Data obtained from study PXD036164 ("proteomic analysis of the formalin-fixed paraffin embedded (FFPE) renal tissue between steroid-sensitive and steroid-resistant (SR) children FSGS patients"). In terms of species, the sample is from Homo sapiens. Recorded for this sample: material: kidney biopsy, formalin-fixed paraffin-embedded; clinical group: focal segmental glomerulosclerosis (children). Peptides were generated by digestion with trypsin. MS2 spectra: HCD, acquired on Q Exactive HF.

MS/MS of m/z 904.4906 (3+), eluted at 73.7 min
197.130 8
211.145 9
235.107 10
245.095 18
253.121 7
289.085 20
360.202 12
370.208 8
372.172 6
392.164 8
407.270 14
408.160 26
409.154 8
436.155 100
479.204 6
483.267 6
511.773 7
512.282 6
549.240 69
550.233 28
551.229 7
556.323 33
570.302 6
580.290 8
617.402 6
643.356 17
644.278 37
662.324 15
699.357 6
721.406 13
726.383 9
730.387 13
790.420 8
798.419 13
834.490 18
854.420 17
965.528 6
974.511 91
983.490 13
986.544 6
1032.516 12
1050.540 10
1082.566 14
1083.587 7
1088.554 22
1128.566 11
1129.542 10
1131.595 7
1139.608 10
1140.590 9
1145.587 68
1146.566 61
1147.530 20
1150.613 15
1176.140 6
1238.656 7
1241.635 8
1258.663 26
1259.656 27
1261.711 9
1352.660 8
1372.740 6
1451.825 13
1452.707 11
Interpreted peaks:
- b2, 235.11
- y2, 253.12
- internal VGVN, 370.21
- b3, 372.17
- internal PM[Oxidation]F, 392.16
- internal VPIP, 407.27
- b11^2, 570.30
- internal PIPVPL, 617.40
- y5, 644.28
- b6, 699.36
- b14^2, 726.38
- y7-CH4SO, 790.42
- b7, 798.42
- y7, 854.42
- b9, 983.49
- y9-CH4SO, 986.54
- y9-H2O, 1032.52
- y9, 1050.54
- b10, 1082.57
- b11, 1139.61
- y10-H2O, 1145.59
- b12, 1238.66
Peptide call: YAHLVDVGQVGVNVPIPVPLPM[Oxidation]FSF 70% / YAHLVDVGQVGVNVPIPVPLP[Oxidation]MFSF 25%
Positional isomers that this scan does not fully resolve.
Taxon: Homo sapiens
Measured neutral mass: 2710.450 Da